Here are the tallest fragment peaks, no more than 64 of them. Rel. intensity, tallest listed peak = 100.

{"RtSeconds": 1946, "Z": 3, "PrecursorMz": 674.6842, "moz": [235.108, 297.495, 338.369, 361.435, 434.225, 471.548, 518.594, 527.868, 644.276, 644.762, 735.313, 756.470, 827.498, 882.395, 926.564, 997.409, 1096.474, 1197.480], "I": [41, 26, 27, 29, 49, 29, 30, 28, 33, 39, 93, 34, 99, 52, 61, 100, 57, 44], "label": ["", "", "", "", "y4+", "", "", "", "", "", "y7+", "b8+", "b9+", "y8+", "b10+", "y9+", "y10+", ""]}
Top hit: KIIGASSVAVVDFGEDSAEK
ID confidence: 0.90
Modifications: none
Calculated monoisotopic mass: 2021.0317 Da
Bonds covered: 7 of 19
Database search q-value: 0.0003
Order not fixed by the main ion series: K1-V8, G14-D16, S17-K20

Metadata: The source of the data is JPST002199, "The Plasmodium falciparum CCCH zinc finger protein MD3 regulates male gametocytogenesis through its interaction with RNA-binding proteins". Conditions of this sample: organism: Plasmodium falciparum. The protease here was trypsin. Acquired with HCD fragmentation.